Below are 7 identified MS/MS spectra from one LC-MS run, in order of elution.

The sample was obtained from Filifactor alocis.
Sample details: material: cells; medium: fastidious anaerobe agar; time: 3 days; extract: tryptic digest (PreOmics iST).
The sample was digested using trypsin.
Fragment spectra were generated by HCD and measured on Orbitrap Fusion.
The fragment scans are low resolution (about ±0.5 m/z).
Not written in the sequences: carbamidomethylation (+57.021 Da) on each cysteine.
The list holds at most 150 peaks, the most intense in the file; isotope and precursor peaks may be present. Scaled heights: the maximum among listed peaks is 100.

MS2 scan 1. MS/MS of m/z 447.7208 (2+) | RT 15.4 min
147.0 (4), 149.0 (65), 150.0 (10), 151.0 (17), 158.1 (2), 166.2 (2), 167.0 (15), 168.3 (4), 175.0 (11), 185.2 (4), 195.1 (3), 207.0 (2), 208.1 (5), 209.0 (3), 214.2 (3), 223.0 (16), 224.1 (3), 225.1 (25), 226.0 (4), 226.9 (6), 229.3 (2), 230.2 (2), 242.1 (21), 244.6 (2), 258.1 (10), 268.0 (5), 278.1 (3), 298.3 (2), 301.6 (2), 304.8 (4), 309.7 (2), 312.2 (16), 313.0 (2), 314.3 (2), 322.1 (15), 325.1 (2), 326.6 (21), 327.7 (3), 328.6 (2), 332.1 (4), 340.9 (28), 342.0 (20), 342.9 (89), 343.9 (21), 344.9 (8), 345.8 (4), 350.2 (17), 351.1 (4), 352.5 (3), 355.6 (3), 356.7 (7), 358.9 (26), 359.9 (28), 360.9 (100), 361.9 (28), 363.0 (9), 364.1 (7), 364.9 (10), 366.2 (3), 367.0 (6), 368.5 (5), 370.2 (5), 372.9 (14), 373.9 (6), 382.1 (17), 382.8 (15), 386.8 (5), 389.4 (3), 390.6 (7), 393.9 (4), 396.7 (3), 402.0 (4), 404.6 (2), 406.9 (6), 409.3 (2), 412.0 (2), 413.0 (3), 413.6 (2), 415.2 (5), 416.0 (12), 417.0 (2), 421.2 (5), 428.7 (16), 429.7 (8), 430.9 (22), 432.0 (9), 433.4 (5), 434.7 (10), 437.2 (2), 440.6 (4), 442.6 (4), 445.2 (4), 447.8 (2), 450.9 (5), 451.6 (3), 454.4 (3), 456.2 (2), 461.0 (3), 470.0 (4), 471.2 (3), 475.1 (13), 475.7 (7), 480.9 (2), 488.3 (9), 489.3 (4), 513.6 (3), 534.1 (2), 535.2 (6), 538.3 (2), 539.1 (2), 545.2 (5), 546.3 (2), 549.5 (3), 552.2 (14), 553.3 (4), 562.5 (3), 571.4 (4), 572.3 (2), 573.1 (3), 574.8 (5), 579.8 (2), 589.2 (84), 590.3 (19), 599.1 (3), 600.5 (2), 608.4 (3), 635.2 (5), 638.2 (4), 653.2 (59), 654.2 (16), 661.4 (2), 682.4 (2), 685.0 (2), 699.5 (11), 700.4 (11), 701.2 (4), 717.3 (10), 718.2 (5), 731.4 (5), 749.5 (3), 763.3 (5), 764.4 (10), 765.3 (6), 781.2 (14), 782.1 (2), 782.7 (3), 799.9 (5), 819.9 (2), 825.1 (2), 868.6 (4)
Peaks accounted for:
175.0 → y1
322.1 → y2
552.2 → y4
653.2 → y5
781.2 → y6
242.1 → b2
342.9 → b3
225.1 → b2-NH3
325.1 → b3-H2O
553.3 → y4+i
654.2 → y5+i
782.1 → y6+i
Assignment: IQTTEM[Oxidation]R (prob. 99%)
Mods: oxidation on M6
Error: -0.7 ppm
Explained intensity: 20%
Backbone bonds with an ion: 5 of 6
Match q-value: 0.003
Protein's organism: Filifactor alocis
Stretches of unproven order: T4-E5

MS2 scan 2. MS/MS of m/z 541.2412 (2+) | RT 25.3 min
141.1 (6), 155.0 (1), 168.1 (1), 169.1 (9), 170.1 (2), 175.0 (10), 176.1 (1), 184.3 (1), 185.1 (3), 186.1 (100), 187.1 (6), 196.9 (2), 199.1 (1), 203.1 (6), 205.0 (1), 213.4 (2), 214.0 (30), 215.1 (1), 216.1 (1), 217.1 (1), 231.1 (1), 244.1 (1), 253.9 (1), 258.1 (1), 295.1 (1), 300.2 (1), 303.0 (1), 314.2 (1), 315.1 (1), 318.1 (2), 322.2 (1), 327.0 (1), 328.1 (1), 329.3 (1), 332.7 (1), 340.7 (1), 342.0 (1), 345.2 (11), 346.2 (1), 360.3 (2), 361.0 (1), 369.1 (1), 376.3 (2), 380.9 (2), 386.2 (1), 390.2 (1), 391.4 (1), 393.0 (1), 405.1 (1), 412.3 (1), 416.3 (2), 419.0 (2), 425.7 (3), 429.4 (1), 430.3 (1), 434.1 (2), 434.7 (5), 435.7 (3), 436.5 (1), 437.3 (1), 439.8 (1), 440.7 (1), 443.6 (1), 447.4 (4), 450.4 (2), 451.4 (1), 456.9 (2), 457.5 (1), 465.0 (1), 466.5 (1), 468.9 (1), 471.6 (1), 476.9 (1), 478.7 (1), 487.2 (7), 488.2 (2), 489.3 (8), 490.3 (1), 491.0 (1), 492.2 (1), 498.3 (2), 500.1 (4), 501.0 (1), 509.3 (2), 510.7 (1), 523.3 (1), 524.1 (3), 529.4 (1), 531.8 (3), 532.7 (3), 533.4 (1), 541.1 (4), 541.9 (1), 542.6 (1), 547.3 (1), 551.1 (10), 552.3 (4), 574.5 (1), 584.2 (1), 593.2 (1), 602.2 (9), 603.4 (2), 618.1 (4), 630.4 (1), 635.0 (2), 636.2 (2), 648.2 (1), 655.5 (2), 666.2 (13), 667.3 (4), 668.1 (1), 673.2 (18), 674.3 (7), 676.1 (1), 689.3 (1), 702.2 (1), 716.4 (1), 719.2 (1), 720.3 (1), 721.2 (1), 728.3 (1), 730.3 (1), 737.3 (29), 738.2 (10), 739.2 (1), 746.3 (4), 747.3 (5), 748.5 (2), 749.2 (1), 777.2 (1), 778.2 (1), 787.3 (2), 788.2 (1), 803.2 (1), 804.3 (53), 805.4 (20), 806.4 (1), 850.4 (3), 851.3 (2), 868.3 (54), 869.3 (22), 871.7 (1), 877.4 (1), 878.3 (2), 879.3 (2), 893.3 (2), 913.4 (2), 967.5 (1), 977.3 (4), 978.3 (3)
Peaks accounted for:
175.0 → y1
551.1 → y4
666.2 → y5
737.3 → y6
868.3 → y7
434.7 → y7(2+)
214.0 → b2
345.2 → b3
850.4 → y7-H2O
196.9 → b2-NH3
186.1 → a2
879.3 → a8
552.3 → y4+i
667.3 → y5+i
738.2 → y6+i
851.3 → y7-H2O+i
869.3 → y7+i
Assignment: NVMADTQM[Oxidation]R (prob. 99%)
Mods: oxidation on M8
Error: -1.3 ppm
Explained intensity: 48%
Backbone bonds with an ion: 5 of 8
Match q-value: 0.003
Protein's organism: Filifactor alocis
Stretches of unproven order: N1-V2, T6-M8

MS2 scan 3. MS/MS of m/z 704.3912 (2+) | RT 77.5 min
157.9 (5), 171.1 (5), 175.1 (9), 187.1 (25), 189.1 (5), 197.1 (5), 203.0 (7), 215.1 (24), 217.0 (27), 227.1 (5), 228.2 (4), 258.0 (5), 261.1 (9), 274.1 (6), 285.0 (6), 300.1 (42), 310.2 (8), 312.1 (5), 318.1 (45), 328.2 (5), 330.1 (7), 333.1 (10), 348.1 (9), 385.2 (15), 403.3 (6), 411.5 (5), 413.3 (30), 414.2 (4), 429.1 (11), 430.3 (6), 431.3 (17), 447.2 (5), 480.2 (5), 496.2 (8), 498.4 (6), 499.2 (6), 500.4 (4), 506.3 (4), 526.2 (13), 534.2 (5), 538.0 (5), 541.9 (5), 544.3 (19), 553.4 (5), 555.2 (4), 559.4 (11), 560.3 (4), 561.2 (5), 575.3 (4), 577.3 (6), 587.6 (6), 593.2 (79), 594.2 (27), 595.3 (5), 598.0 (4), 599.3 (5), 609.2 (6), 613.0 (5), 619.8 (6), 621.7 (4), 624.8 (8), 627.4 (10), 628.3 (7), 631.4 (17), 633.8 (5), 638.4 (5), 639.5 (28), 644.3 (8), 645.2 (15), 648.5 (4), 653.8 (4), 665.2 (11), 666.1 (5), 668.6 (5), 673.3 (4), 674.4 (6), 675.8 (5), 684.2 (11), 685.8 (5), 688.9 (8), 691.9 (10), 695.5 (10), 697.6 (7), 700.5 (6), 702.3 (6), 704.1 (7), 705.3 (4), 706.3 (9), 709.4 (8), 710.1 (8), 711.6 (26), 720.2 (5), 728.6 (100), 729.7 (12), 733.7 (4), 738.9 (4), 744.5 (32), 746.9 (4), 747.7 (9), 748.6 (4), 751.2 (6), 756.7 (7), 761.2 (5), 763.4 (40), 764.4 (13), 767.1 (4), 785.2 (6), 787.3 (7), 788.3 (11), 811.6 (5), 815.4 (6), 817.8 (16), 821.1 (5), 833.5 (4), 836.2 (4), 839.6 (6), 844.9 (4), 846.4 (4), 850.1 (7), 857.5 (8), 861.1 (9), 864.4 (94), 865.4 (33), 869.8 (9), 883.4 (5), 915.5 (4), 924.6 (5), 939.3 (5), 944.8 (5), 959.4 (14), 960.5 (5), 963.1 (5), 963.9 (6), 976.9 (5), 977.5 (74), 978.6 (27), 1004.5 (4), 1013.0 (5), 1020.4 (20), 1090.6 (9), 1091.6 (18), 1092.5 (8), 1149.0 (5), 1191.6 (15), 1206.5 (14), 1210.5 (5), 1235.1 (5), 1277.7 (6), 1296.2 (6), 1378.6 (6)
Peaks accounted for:
333.1 → y3
496.2 → y4
593.2 → y5
763.4 → y7
864.4 → y8
977.5 → y9
1090.6 → y10
1191.6 → y11
217.0 → b2
318.1 → b3
431.3 → b4
544.3 → b5
702.3 → b7
815.4 → b8
846.4 → y8-H2O
300.1 → b3-H2O
526.2 → b5-H2O
189.1 → a2
695.5 → p-H2O(2+)
594.2 → y5+i
764.4 → y7+i
865.4 → y8+i
978.6 → y9+i
Assignment: TDTLLTGIPYSVK (prob. 99%)
Mods: none
Error: +1.5 ppm
Explained intensity: 37%
Backbone bonds with an ion: 9 of 12
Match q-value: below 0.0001
Protein's organism: Filifactor alocis
Stretches of unproven order: T1-D2, S11-K13

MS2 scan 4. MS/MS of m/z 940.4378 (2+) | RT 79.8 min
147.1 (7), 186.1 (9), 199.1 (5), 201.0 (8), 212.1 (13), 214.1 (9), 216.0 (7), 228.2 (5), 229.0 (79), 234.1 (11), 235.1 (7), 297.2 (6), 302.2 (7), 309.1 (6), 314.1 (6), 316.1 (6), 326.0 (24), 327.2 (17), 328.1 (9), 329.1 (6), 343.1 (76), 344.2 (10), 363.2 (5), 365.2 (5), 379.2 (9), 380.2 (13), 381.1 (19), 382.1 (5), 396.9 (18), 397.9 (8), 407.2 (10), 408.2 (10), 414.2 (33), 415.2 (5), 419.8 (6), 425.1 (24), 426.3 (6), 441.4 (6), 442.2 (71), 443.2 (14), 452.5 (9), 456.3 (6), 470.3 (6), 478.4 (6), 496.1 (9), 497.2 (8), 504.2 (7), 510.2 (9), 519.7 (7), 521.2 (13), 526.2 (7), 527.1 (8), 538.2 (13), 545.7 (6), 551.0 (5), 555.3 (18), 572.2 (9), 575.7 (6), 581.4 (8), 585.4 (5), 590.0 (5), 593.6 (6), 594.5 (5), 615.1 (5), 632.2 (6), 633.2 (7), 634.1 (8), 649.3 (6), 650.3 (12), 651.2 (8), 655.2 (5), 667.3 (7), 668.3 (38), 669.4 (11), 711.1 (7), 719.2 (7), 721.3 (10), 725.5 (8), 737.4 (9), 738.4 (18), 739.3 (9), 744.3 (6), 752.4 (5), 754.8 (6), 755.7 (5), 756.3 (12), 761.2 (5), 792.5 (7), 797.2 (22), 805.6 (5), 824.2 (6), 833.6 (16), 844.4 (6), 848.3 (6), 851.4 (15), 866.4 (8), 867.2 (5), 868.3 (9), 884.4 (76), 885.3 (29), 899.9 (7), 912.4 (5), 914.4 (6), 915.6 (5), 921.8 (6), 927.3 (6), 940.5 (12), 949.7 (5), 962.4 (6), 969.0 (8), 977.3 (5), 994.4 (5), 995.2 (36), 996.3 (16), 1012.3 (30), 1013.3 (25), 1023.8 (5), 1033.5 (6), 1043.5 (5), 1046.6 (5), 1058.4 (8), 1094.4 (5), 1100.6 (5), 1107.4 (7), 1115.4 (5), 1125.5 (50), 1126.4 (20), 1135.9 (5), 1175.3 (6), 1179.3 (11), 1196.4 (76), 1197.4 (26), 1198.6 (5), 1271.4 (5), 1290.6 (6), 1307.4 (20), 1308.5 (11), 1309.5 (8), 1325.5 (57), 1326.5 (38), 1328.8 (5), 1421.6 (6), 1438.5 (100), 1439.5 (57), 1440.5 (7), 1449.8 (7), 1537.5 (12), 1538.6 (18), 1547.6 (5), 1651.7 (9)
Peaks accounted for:
147.1 → y1
234.1 → y2
381.1 → y3
496.1 → y4
668.3 → y6
797.2 → y7
884.4 → y8
1012.3 → y9
1125.5 → y10
1196.4 → y11
1325.5 → y12
1438.5 → y13
1537.5 → y14
1651.7 → y15
229.0 → b2
343.1 → b3
442.2 → b4
555.3 → b5
868.3 → b8
216.0 → y2-H2O
650.3 → y6-H2O
994.4 → y9-H2O
1107.4 → y10-H2O
1307.4 → y12-H2O
1421.6 → y13-NH3
212.1 → b2-NH3
326.0 → b3-NH3
425.1 → b4-NH3
538.2 → b5-NH3
667.3 → b6-NH3
737.4 → b7-H2O
738.4 → b7-NH3
851.4 → b8-NH3
201.0 → a2
414.2 → a4
527.1 → a5
382.1 → y3+i
426.3 → b4-NH3+i
443.2 → b4+i
669.4 → y6+i
739.3 → b7-NH3+i
885.3 → y8+i
1126.4 → y10+i
1197.4 → y11+i
1308.5 → y12-H2O+i
1326.5 → y12+i
1439.5 → y13+i
Assignment: NNNVLEALQSEGDDFSK (prob. 99%)
Mods: none
Error: +0.8 ppm
Explained intensity: 61%
Backbone bonds with an ion: 14 of 16
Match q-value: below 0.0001
Protein's organism: Filifactor alocis
Stretches of unproven order: G12-D13

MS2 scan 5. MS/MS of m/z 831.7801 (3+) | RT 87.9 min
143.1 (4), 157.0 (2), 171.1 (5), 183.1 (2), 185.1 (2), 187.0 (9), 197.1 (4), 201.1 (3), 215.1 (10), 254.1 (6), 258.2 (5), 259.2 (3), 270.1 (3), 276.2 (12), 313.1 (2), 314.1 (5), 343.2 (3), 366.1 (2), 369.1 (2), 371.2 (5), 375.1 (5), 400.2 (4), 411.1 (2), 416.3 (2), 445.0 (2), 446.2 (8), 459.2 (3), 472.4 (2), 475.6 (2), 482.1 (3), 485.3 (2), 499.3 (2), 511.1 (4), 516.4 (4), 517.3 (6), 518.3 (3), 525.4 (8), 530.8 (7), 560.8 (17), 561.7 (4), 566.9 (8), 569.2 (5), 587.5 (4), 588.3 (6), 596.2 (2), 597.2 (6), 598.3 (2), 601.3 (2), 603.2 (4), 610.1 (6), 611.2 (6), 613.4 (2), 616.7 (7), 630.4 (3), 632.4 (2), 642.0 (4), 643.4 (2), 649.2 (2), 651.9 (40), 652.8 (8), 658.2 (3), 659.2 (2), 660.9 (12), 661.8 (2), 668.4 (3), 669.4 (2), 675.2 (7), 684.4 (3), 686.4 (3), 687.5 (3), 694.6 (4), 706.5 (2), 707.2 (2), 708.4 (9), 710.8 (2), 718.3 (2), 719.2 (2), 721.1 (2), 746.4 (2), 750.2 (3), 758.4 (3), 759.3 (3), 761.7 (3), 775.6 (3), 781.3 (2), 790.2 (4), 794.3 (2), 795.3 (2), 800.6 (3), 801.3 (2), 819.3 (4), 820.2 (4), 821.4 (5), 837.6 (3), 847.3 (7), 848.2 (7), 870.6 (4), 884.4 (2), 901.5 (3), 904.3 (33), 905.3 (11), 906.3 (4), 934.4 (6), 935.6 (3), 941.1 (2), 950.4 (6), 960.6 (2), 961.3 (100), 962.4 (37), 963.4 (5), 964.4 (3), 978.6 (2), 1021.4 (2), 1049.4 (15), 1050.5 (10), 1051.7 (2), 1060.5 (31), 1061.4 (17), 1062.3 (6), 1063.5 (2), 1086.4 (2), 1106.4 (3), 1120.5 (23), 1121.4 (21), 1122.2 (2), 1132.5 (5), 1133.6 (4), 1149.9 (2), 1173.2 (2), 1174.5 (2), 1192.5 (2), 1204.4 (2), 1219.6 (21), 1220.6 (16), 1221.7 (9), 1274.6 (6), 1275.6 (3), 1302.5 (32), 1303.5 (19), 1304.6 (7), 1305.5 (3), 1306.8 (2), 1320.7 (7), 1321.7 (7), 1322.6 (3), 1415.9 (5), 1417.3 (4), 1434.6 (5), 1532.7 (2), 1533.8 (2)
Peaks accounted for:
276.2 → y2
375.1 → y3
446.2 → y4
517.3 → y5
588.3 → y6
675.2 → y7
847.3 → y9
904.3 → y10
961.3 → y11
1060.5 → y12
1274.6 → y14
171.1 → b2
371.2 → b4
597.2 → b6
684.4 → b7
821.4 → b8
934.4 → b9
1049.4 → b10
1120.5 → b11
560.8 → b11(2+)
1219.6 → b12
1320.7 → b13
660.9 → b13(2+)
1532.7 → b15
1302.5 → b13-H2O
651.9 → b13-H2O(2+)
143.1 → a2
708.4 → b14-H2O(2+) or y22(3+)
598.3 → b6+i
935.6 → b9+i
962.4 → y11+i
1050.5 → b10+i
1061.4 → y12+i
1121.4 → b11+i
1220.6 → b12+i
1275.6 → y14+i
1303.5 → b13-H2O+i
1321.7 → b13+i
1533.8 → b15+i
Assignment: AVAEILSHLDAVTIVGGGDSAAAVEK (prob. 99%)
Mods: none
Error: +2.5 ppm
Explained intensity: 59%
Backbone bonds with an ion: 20 of 25
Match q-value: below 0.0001
Protein's organism: Filifactor alocis
Stretches of unproven order: A1-V2, A3-E4, G18-D19, E25-K26

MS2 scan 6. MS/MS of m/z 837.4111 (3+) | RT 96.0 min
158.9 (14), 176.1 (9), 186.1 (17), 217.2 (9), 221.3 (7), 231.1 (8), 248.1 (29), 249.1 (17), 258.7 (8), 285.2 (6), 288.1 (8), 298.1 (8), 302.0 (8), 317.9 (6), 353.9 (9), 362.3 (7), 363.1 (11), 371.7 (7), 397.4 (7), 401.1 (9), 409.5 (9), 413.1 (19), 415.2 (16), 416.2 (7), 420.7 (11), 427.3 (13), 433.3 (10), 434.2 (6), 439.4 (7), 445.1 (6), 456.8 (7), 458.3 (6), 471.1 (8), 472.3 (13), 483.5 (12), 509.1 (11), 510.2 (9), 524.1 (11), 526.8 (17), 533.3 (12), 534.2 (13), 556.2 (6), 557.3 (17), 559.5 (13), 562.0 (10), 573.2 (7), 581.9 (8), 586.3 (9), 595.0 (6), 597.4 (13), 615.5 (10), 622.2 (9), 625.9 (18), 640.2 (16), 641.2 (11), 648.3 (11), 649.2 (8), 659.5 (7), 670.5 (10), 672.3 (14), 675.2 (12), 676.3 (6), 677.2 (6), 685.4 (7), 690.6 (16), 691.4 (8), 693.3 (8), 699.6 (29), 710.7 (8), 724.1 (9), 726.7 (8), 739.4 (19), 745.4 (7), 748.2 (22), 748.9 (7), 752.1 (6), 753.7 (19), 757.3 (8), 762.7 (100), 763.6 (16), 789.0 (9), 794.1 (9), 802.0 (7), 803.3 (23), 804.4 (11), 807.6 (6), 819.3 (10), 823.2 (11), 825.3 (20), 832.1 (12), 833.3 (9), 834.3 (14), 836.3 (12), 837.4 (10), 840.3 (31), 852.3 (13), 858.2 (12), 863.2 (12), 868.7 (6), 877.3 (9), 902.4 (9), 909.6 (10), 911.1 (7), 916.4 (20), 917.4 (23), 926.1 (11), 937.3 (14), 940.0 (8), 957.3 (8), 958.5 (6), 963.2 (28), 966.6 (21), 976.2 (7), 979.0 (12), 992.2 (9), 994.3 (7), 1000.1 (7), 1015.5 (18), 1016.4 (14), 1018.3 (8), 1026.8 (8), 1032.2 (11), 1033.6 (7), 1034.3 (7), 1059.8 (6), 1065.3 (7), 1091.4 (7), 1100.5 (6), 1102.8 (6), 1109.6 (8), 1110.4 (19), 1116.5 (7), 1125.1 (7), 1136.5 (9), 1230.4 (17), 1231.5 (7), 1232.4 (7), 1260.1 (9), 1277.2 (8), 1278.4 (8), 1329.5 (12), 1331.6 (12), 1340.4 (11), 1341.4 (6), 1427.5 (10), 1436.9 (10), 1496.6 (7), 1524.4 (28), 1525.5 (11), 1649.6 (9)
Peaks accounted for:
413.1 → y3
672.3 → y5
803.3 → y6
916.4 → y7
1015.5 → y8
1116.5 → y9
1329.5 → y11
231.1 → b2-H2O
288.1 → b3-H2O
911.1 → b19-H2O(2+)
739.4 → y12(2+) or b16-H2O(2+)
804.4 → y6+i
1016.4 → y8+i
Assignment: FTGSGGANGIATFVNTVIMMQHEK (prob. 99%)
Mods: none
Error: +0.8 ppm
Explained intensity: 10%
Backbone bonds with an ion: 7 of 23
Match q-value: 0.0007
Protein's organism: Filifactor alocis
Stretches of unproven order: F1-F13, V14-N15, M20-Q21, H22-K24

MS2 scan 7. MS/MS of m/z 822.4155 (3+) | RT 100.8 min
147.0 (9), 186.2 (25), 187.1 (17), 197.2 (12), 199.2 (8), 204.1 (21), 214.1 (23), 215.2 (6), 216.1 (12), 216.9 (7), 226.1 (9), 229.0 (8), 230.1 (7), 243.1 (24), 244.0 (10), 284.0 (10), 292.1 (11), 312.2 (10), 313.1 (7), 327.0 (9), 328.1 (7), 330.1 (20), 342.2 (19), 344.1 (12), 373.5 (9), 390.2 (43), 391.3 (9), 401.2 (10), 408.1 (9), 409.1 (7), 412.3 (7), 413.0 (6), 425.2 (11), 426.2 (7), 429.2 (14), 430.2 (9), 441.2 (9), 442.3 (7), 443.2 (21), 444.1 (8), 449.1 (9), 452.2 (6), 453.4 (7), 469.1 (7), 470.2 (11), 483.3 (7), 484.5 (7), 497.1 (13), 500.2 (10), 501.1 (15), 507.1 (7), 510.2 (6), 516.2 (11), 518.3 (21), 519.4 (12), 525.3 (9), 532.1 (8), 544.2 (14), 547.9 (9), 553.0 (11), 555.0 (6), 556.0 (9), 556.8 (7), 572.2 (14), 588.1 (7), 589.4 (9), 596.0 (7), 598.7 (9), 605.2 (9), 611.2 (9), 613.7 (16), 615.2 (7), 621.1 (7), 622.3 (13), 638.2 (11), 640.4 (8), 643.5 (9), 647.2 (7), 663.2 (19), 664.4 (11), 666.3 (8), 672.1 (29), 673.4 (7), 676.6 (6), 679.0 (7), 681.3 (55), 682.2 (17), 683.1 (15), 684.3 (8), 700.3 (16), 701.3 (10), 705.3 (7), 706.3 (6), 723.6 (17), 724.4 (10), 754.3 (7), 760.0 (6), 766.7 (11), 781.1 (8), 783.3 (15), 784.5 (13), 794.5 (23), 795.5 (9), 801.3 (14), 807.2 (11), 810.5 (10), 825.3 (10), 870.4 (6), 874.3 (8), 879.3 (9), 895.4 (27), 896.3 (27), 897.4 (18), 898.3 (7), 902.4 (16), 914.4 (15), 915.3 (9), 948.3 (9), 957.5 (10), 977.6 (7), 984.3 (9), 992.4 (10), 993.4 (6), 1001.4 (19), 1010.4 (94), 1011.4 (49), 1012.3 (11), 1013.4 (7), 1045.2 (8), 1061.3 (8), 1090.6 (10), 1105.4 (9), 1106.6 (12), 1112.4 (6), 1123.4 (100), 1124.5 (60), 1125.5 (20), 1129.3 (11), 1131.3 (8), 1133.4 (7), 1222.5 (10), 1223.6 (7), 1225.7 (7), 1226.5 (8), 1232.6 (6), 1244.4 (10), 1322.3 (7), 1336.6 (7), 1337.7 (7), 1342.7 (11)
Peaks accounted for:
147.0 → y1
204.1 → y2
390.2 → y3
518.3 → y4
681.3 → y5
794.5 → y6
895.4 → y7
1010.4 → y8
1123.4 → y9
1336.6 → y11
214.1 → b2
342.2 → b3
443.2 → b4
572.2 → b5
700.3 → b6
801.3 → b7
914.4 → b8
1001.4 → b9
622.3 → b11(2+)
1342.7 → b12
1106.6 → y9-NH3
425.2 → b4-H2O
783.3 → b7-H2O
186.2 → a2 or y2-H2O
391.3 → y3+i
444.1 → b4+i
682.2 → y5+i
795.5 → y6+i
915.3 → b8+i
1011.4 → y8+i
1124.5 → y9+i
1337.7 → y11+i
Assignment: VNQTEQTLSQNVLDTIYQWGK (prob. 99%)
Mods: none
Error: +0.5 ppm
Explained intensity: 41%
Backbone bonds with an ion: 19 of 20
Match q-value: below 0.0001
Protein's organism: Filifactor alocis
Stretches of unproven order: V1-N2